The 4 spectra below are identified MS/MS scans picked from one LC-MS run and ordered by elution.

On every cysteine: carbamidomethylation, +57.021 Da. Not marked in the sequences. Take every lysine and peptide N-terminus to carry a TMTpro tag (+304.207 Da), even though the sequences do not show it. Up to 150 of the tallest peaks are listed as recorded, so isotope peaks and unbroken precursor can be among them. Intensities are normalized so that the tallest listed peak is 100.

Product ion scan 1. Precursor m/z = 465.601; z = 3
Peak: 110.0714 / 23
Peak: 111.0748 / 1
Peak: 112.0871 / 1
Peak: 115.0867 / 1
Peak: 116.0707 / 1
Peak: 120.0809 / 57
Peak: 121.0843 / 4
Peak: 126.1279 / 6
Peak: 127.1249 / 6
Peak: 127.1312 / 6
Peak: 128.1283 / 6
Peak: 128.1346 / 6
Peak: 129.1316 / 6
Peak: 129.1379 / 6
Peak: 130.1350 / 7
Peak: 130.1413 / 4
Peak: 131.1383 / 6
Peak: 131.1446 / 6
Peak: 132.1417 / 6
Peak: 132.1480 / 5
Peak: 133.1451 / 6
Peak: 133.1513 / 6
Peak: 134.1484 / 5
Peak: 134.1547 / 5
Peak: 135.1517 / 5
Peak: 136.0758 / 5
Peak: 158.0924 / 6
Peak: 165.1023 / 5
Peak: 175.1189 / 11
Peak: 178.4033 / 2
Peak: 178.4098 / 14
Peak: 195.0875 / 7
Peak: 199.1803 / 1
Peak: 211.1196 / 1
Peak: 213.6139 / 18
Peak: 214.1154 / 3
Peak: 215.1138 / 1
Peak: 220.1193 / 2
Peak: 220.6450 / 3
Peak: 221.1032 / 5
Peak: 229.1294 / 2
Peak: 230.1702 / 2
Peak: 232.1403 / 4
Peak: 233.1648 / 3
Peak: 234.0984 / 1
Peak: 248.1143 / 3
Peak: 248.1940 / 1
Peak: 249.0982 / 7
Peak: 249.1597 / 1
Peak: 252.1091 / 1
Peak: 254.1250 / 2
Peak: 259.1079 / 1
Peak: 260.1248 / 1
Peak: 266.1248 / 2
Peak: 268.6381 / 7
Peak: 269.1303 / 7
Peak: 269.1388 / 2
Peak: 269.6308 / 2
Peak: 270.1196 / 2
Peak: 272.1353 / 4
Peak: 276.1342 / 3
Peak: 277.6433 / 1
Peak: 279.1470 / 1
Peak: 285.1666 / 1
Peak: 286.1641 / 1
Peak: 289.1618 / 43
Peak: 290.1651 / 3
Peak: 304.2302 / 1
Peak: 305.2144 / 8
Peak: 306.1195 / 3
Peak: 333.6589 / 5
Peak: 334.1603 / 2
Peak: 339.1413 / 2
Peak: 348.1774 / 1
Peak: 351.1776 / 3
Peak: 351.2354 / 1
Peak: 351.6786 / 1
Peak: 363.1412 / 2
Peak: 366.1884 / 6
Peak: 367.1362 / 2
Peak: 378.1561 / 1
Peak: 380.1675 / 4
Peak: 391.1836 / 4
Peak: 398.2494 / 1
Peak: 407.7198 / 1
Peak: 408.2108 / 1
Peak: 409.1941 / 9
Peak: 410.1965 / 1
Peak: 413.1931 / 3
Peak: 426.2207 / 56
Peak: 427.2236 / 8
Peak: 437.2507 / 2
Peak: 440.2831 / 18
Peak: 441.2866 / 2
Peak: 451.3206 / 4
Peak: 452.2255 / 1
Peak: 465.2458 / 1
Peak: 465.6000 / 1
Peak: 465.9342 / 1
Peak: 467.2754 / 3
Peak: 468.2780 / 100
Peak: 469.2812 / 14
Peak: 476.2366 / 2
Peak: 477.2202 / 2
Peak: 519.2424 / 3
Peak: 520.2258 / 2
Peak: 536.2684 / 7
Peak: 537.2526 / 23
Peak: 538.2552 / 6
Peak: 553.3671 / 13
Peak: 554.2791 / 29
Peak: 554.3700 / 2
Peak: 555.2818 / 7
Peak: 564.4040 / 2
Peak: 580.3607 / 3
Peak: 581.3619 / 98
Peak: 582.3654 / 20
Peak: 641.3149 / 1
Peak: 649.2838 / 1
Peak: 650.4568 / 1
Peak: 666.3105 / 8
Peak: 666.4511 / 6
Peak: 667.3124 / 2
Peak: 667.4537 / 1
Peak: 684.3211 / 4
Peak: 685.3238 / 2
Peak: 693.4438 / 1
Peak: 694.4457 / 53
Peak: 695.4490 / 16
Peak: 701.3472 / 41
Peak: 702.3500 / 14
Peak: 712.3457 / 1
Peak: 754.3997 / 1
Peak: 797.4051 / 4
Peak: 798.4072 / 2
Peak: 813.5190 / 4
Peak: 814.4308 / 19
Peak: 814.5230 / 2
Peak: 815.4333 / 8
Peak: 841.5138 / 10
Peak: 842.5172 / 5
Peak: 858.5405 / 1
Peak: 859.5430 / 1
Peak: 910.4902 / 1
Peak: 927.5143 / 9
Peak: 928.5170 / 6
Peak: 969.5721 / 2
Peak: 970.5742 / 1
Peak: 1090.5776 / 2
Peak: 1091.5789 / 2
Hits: {"YILFQHGGR": "99%"}
Elemental formula: C59[13C]7H100N16[15N]2O15
Annotation: 110.0714 is imm H, 111.0748 is imm H isotope, 112.0871 is imm R-NH3, 120.0809 is imm F, 121.0843 is imm F isotope, 126.1279 is reporter, 127.1249 is reporter, 127.1312 is reporter, 128.1283 is reporter, 128.1346 is reporter, 129.1316 is reporter, 129.1379 is reporter, 130.1350 is reporter, 130.1413 is reporter, 131.1383 is reporter, 131.1446 is reporter, 132.1417 is reporter, 132.1480 is reporter, 133.1451 is reporter, 133.1513 is reporter, 134.1484 is reporter, 134.1547 is reporter, 135.1517 is reporter, 136.0758 is imm Y, 158.0924 is y1-NH3, 175.1189 is y1, 195.0875 is int(HG), 213.6139 is y4 2+, 214.1154 is y4 2+ isotope, 215.1138 is y2-NH3, 232.1403 is y2, 252.1091 is int(HGG), 266.1248 is int(QH), 269.1303 is y5-NH3 2+, 269.6308 is y5-NH3 2+ isotope, 272.1353 is y3-NH3, 276.1342 is int(FQ), 277.6433 is y5 2+, 289.1618 is y3, 290.1651 is y3 isotope, 305.2144 is intact tag, 351.1776 is y6 2+, 351.6786 is y6 2+ isotope, 380.1675 is int(QHGG), 407.7198 is y7 2+, 408.2108 is y4-H2O, 409.1941 is y4-NH3, 410.1965 is y4-NH3 isotope, 413.1931 is int(FQH), 426.2207 is y4, 427.2236 is y4 isotope, 440.2831 is a1, 441.2866 is a1 isotope, 465.6000 is precursor 3+, 465.9342 is precursor 3+ isotope, 468.2780 is b1, 469.2812 is b1 isotope, 537.2526 is y5-NH3, 538.2552 is y5-NH3 isotope, 553.3671 is a2, 554.2791 is y5, 554.3700 is a2 isotope, 555.2818 is y5 isotope, 581.3619 is b2, 582.3654 is b2 isotope, 666.4511 is a3, 667.4537 is a3 isotope, 684.3211 is y6-NH3, 685.3238 is y6-NH3 isotope, 694.4457 is b3, 695.4490 is b3 isotope, 701.3472 is y6, 702.3500 is y6 isotope, 797.4051 is y7-NH3, 798.4072 is y7-NH3 isotope, 813.5190 is a4, 814.4308 is y7, 814.5230 is a4 isotope, 815.4333 is y7 isotope, 841.5138 is b4, 842.5172 is b4 isotope, 910.4902 is y8-NH3, 927.5143 is y8, 928.5170 is y8 isotope, 969.5721 is b5, 970.5742 is b5 isotope

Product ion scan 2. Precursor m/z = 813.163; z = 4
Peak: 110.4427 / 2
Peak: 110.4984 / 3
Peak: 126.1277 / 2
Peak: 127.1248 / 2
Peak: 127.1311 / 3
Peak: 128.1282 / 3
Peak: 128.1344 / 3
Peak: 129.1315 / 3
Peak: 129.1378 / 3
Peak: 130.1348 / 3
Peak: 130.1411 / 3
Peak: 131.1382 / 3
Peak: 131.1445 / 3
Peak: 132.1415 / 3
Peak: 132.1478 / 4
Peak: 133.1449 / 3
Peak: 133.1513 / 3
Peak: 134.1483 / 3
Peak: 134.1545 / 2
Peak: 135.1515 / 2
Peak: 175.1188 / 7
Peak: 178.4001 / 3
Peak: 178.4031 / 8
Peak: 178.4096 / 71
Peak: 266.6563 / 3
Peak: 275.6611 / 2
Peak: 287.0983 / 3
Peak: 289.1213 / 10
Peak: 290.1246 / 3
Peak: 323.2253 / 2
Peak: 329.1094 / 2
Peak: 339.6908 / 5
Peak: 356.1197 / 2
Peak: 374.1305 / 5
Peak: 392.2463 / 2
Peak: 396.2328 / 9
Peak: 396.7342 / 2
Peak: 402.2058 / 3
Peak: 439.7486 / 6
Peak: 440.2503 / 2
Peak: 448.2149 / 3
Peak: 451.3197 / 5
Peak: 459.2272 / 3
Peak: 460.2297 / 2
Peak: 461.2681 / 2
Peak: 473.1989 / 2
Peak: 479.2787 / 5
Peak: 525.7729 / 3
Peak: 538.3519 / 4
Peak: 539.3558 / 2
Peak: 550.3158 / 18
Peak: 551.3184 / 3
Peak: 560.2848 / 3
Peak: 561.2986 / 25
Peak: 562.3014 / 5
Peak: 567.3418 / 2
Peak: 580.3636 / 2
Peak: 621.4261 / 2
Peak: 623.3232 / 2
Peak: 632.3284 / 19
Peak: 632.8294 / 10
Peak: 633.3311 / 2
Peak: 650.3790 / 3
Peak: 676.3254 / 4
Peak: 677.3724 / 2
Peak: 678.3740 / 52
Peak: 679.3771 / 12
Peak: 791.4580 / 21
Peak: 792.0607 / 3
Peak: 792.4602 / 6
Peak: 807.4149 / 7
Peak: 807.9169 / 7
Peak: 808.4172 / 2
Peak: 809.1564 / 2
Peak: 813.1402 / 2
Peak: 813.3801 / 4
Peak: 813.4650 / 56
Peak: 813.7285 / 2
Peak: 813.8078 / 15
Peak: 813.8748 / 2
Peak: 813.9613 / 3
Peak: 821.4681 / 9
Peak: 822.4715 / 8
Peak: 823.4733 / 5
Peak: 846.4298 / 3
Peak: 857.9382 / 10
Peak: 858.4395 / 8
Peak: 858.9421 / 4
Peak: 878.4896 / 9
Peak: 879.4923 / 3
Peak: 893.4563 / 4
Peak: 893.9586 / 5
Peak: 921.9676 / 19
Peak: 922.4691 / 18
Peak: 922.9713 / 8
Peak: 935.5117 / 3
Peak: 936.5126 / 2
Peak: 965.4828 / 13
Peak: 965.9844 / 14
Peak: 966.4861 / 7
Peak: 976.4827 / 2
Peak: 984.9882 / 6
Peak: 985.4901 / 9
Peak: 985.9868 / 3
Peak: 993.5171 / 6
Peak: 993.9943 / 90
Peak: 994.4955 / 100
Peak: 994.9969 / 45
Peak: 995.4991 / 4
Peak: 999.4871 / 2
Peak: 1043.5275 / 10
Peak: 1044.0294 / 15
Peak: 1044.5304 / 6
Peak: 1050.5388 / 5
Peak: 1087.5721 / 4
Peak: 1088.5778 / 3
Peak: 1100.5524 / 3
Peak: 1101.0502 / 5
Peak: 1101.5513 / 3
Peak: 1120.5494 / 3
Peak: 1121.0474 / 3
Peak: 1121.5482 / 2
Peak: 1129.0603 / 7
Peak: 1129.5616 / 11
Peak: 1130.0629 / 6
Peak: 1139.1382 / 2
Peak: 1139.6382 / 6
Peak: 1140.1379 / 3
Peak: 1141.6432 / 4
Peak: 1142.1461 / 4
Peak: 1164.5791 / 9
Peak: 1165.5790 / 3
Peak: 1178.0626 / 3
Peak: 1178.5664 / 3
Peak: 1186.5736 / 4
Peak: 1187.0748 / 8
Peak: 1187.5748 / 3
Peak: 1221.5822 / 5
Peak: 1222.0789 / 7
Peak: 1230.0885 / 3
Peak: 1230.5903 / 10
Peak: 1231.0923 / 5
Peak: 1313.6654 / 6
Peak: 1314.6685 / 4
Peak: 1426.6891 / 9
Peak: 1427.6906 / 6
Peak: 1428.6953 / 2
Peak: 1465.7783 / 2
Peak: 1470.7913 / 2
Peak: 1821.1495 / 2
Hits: {"SSAQLSDGNVGSGATGSRPEGLAAVDIGSER": "99%"}
Elemental formula: C126[13C]7H222N40[15N]2O52
Annotation: 126.1277 is reporter, 127.1248 is reporter, 127.1311 is reporter, 128.1282 is reporter, 128.1344 is reporter, 129.1315 is reporter, 129.1378 is reporter, 130.1348 is reporter, 130.1411 is reporter, 131.1382 is reporter, 131.1445 is reporter, 132.1415 is reporter, 132.1478 is reporter, 133.1449 is reporter, 133.1513 is reporter, 134.1483 is reporter, 134.1545 is reporter, 135.1515 is reporter, 175.1188 is y1, 287.0983 is int(DGN), 374.1305 is int(SDGN), 392.2463 is b1, 402.2058 is int(TGSR), 448.2149 is y4, 461.2681 is b2-H2O, 479.2787 is b2, 550.3158 is b3, 551.3184 is b3 isotope, 561.2986 is y5, 562.3014 is y5 isotope, 650.3790 is a4, 676.3254 is y6, 678.3740 is b4, 679.3771 is b4 isotope, 791.4580 is b5, 792.4602 is b5 isotope, 807.4149 is y16 2+, 807.9169 is y16 2+ isotope, 808.4172 is y16 2+ 2nd isotope, 846.4298 is y8, 857.9382 is y17 2+, 858.4395 is y17 2+ isotope, 858.9421 is y17 2+ 2nd isotope, 878.4896 is b6, 879.4923 is b6 isotope, 893.4563 is y18 2+, 893.9586 is y18 2+ isotope, 921.9676 is y19 2+, 922.4691 is y19 2+ isotope, 922.9713 is y19 2+ 2nd isotope, 965.4828 is y20 2+, 965.9844 is y20 2+ isotope, 966.4861 is y20 2+ 2nd isotope, 976.4827 is b7-NH3, 984.9882 is y21-H2O 2+, 985.4901 is y21-NH3 2+, 985.9868 is y21-NH3 2+ isotope, 993.5171 is b7, 993.9943 is y21 2+, 994.4955 is y21 2+ isotope, 994.9969 is y21 2+ 2nd isotope, 995.4991 is y21 2+ 3rd isotope, 1043.5275 is y22 2+, 1044.0294 is y22 2+ isotope, 1044.5304 is y22 2+ 2nd isotope, 1050.5388 is b8, 1087.5721 is y11, 1088.5778 is y11 isotope, 1100.5524 is y23 2+, 1101.0502 is y23 2+ isotope, 1101.5513 is y23 2+ 2nd isotope, 1120.5494 is y24-NH3 2+, 1121.0474 is y24-NH3 2+ isotope, 1121.5482 is y24-NH3 2+ 2nd isotope, 1129.0603 is y24 2+, 1129.5616 is y24 2+ isotope, 1130.0629 is y24 2+ 2nd isotope, 1164.5791 is b9, 1165.5790 is b9 isotope, 1178.0626 is y25-NH3 2+, 1178.5664 is y25-NH3 2+ isotope, 1186.5736 is y25 2+, 1187.0748 is y25 2+ isotope, 1187.5748 is y25 2+ 2nd isotope, 1221.5822 is y26-NH3 2+, 1222.0789 is y26-NH3 2+ isotope, 1230.0885 is y26 2+, 1313.6654 is y13, 1314.6685 is y13 isotope

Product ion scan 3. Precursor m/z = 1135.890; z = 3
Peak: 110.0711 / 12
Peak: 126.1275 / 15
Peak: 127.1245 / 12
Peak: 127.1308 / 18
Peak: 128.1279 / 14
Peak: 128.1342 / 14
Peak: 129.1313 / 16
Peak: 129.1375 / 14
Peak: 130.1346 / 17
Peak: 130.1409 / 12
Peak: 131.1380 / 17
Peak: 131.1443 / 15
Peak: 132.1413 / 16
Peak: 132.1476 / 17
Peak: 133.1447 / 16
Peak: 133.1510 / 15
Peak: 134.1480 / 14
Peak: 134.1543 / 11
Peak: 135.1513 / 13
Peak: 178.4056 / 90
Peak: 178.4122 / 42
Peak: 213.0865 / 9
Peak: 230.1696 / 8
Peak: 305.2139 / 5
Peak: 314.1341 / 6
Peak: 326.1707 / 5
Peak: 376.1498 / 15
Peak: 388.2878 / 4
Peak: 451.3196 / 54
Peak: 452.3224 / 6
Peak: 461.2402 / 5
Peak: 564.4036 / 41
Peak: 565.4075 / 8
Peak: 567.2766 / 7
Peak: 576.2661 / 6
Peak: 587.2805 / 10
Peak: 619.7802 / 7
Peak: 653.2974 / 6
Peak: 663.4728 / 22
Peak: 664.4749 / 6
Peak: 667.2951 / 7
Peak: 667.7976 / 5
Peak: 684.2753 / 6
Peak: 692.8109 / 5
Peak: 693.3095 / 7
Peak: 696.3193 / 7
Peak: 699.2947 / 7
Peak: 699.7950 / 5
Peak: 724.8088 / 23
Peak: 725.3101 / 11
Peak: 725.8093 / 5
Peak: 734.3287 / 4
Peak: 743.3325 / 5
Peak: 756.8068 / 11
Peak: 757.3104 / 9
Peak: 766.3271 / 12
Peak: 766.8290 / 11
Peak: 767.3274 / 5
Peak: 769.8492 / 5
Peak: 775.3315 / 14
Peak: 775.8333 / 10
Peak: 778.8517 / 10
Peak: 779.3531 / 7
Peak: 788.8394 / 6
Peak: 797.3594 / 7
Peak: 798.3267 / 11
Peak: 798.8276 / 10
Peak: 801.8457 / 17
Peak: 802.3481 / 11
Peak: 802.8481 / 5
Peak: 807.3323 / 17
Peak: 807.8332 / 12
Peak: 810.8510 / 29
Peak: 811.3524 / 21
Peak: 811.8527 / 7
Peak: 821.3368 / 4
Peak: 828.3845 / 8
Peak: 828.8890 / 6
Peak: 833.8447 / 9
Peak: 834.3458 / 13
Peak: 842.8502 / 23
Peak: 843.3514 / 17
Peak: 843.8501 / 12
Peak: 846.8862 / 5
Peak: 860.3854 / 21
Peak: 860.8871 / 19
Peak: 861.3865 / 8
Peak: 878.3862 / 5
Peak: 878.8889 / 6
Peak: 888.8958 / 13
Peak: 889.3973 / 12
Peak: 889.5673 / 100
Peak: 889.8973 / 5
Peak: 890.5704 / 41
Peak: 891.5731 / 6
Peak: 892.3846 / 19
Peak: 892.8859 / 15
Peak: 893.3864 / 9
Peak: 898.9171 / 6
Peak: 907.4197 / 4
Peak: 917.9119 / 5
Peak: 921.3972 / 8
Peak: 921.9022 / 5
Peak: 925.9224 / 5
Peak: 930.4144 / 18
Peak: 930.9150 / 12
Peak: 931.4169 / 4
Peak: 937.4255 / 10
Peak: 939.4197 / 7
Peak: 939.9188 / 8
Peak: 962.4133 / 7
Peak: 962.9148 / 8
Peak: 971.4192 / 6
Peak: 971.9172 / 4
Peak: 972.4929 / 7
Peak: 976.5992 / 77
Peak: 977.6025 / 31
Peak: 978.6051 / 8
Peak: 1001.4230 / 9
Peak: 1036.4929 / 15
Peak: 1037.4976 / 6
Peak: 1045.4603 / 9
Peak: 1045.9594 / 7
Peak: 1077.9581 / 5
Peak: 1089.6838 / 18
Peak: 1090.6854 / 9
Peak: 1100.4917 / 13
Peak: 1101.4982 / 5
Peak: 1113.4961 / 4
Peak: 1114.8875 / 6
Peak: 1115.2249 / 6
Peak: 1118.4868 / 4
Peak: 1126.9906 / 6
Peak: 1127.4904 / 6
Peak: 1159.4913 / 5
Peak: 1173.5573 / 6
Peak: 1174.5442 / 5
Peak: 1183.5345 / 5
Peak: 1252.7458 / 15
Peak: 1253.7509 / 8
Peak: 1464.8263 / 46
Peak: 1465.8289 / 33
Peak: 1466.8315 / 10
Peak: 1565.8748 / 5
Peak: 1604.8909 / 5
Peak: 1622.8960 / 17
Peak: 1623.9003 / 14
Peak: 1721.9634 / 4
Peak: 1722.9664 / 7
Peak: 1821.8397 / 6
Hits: {"M[+15.9949]DETGM[+15.9949]VHCDTAVGTPDYISPEVLK": "99%"}
Elemental formula: C133[13C]14H235N31[15N]4O50S3
Annotation: 110.0711 is imm H, 126.1275 is reporter, 127.1245 is reporter, 127.1308 is reporter, 128.1279 is reporter, 128.1342 is reporter, 129.1313 is reporter, 129.1375 is reporter, 130.1346 is reporter, 130.1409 is reporter, 131.1380 is reporter, 131.1443 is reporter, 132.1413 is reporter, 132.1476 is reporter, 133.1447 is reporter, 133.1510 is reporter, 134.1480 is reporter, 134.1543 is reporter, 135.1513 is reporter, 213.0865 is int(PD), 305.2139 is intact tag, 314.1341 is int(TPD), 326.1707 is int(PEV), 376.1498 is int(PDY), 451.3196 is y1, 452.3224 is y1 isotope, 461.2402 is int(YISP), 564.4036 is y2, 565.4075 is y2 isotope, 567.2766 is b2, 576.2661 is int(PDYIS), 663.4728 is y3, 664.4749 is y3 isotope, 696.3193 is b3, 699.2947 is b9 2+, 699.7950 is b9 2+ isotope, 756.8068 is b10 2+, 757.3104 is b10 2+ isotope, 797.3594 is b4, 798.3267 is b11-H2O 2+, 798.8276 is b11-H2O 2+ isotope, 807.3323 is b11 2+, 807.8332 is b11 2+ isotope, 833.8447 is b12-H2O 2+, 834.3458 is b12-H2O 2+ isotope, 842.8502 is b12 2+, 843.3514 is b12 2+ isotope, 843.8501 is b12 2+ 2nd isotope, 889.5673 is y5, 890.5704 is y5 isotope, 891.5731 is y5 2nd isotope, 892.3846 is b13 2+, 892.8859 is b13 2+ isotope, 893.3864 is b13 2+ 2nd isotope, 937.4255 is b6-CH4SO, 962.4133 is b15-H2O 2+, 962.9148 is b15-H2O 2+ isotope, 971.4192 is b15 2+, 971.9172 is b15 2+ isotope, 976.5992 is y6, 977.6025 is y6 isotope, 978.6051 is y6 2nd isotope, 1001.4230 is b6, 1036.4929 is b7-CH4SO, 1037.4976 is b7-CH4SO isotope, 1089.6838 is y7, 1090.6854 is y7 isotope, 1100.4917 is b7, 1101.4982 is b7 isotope, 1173.5573 is b8-CH4SO, 1252.7458 is y8, 1253.7509 is y8 isotope, 1464.8263 is y10, 1465.8289 is y10 isotope, 1466.8315 is y10 2nd isotope, 1565.8748 is y11, 1604.8909 is y12-H2O, 1622.8960 is y12, 1623.9003 is y12 isotope, 1721.9634 is y13, 1722.9664 is y13 isotope

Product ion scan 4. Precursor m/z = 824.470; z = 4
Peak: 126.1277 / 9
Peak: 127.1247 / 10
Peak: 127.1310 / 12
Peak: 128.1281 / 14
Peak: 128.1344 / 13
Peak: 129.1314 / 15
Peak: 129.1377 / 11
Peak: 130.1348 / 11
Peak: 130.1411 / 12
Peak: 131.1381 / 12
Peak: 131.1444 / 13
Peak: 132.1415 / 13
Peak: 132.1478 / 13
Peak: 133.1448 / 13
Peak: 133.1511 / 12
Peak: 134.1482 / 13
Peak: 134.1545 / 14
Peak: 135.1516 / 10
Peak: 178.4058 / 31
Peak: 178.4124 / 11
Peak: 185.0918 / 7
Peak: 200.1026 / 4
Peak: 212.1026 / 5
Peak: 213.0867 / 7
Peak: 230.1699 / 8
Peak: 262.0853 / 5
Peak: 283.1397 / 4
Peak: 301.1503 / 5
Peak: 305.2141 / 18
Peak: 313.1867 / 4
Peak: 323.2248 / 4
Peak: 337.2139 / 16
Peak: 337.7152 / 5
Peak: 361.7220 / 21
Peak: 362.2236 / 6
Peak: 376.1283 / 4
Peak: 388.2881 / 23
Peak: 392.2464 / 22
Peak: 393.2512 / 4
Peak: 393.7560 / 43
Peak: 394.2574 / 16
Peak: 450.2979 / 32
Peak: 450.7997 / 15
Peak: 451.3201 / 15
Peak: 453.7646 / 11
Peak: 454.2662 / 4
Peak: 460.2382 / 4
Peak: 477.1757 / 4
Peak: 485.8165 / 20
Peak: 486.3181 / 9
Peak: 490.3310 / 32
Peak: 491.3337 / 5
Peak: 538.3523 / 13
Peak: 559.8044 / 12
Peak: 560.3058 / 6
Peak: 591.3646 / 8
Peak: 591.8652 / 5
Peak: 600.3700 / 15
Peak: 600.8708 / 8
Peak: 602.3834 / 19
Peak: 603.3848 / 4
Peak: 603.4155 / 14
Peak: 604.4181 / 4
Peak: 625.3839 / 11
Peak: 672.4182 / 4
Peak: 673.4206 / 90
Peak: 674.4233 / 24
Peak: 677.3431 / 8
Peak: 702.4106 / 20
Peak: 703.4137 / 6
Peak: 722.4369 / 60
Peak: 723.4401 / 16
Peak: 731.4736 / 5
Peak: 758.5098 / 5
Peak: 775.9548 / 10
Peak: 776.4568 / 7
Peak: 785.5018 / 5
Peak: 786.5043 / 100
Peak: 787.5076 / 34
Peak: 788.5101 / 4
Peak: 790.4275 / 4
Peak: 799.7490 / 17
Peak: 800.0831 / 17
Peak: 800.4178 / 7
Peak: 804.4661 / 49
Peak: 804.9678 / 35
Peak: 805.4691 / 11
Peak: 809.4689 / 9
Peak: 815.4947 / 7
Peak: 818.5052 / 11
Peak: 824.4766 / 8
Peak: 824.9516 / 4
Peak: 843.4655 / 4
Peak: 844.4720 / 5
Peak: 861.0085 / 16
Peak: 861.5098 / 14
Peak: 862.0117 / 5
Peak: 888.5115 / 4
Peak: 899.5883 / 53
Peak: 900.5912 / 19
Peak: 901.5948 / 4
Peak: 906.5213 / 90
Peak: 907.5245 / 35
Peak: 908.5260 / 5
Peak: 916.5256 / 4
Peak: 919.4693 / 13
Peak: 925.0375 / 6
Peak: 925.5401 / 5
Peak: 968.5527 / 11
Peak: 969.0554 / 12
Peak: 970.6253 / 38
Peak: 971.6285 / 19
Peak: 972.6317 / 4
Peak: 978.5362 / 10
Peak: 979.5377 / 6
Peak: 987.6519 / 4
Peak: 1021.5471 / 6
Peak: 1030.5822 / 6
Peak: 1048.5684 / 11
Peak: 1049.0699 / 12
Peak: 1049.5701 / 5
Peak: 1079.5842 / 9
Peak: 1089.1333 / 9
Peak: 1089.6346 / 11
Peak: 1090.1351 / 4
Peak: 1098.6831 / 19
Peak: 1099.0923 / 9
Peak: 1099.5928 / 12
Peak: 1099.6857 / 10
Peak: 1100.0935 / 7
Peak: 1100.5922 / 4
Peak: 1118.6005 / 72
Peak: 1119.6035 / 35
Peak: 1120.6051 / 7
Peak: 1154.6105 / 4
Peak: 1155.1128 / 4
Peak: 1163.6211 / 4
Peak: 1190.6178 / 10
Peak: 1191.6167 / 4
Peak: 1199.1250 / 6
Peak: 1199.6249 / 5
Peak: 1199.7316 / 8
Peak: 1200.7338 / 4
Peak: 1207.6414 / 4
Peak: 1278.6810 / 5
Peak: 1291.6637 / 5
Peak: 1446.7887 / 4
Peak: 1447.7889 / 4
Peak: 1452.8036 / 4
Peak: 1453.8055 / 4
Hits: {"SPLALLAQTCSQIGKPDPSPSSK": "99%"}
Elemental formula: C126[13C]21H247N31[15N]6O44S
Annotation: 126.1277 is reporter, 127.1247 is reporter, 127.1310 is reporter, 128.1281 is reporter, 128.1344 is reporter, 129.1314 is reporter, 129.1377 is reporter, 130.1348 is reporter, 130.1411 is reporter, 131.1381 is reporter, 131.1444 is reporter, 132.1415 is reporter, 132.1478 is reporter, 133.1448 is reporter, 133.1511 is reporter, 134.1482 is reporter, 134.1545 is reporter, 135.1516 is reporter, 185.0918 is int(PS), 200.1026 is int(AQ), 213.0867 is int(PD), 262.0853 is int(TC), 283.1397 is int(AQT-H2O), 301.1503 is int(AQT), 305.2141 is intact tag, 313.1867 is int(LAQ), 361.7220 is y4 2+, 362.2236 is y4 2+ isotope, 376.1283 is int(CSQ), 392.2464 is b1, 393.2512 is b1 isotope, 451.3201 is y1, 453.7646 is y6 2+, 454.2662 is y6 2+ isotope, 477.1757 is int(QTCS), 490.3310 is int(GK), 491.3337 is int(GK) isotope, 538.3523 is y2, 559.8044 is y8 2+, 560.3058 is y8 2+ isotope, 602.3834 is b3, 603.3848 is b3 isotope, 603.4155 is int(IGK), 604.4181 is int(IGK) isotope, 625.3839 is y3, 673.4206 is b4, 674.4233 is b4 isotope, 702.4106 is int(GKPD), 703.4137 is int(GKPD) isotope, 722.4369 is y4, 723.4401 is y4 isotope, 731.4736 is int(QIGK), 758.5098 is a5, 775.9548 is y9 2+, 776.4568 is y9 2+ isotope, 786.5043 is b5, 787.5076 is b5 isotope, 788.5101 is b5 2nd isotope, 804.4661 is y10 2+, 804.9678 is y10 2+ isotope, 805.4691 is y10 2+ 2nd isotope, 809.4689 is y5, 861.0085 is y11 2+, 861.5098 is y11 2+ isotope, 862.0117 is y11 2+ 2nd isotope, 888.5115 is y6-H2O, 899.5883 is b6, 900.5912 is b6 isotope, 901.5948 is b6 2nd isotope, 906.5213 is y6, 907.5245 is y6 isotope, 908.5260 is y6 2nd isotope, 916.5256 is y12-NH3 2+, 925.0375 is y12 2+, 925.5401 is y12 2+ isotope, 968.5527 is y13 2+, 969.0554 is y13 2+ isotope, 970.6253 is b7, 971.6285 is b7 isotope, 972.6317 is b7 2nd isotope, 1021.5471 is y7, 1048.5684 is y14 2+, 1049.0699 is y14 2+ isotope, 1049.5701 is y14 2+ 2nd isotope, 1089.1333 is b15 2+, 1089.6346 is b15 2+ isotope, 1090.1351 is b15 2+ 2nd isotope, 1098.6831 is b8, 1099.0923 is y15 2+, 1099.5928 is y15 2+ isotope, 1099.6857 is b8 isotope, 1100.0935 is y15 2+ 2nd isotope, 1100.5922 is y15 2+ 3rd isotope, 1118.6005 is y8, 1119.6035 is y8 isotope, 1120.6051 is y8 2nd isotope, 1154.6105 is y16-NH3 2+, 1155.1128 is y16-NH3 2+ isotope, 1199.7316 is b9, 1200.7338 is b9 isotope, 1446.7887 is b11, 1447.7889 is b11 isotope

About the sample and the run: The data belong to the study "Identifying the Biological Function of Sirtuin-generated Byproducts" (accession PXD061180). Sample from Homo sapiens. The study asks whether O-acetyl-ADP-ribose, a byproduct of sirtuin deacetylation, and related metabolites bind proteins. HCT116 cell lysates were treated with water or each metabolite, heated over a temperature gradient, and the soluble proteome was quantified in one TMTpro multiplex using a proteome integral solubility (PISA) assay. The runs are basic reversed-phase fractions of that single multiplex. Conditions of this sample: strain: HCT116; material: cell lysate; extract: soluble fraction after 48-58 °C heat gradient; multiplexed treatments: water control, O-acetyl-ADP-ribose, ADP-ribose, nicotinamide, NAD, AMP (1 mM each). Protease used: trypsin. Fragmentation by HCD; spectra measured on Orbitrap Fusion Lumos.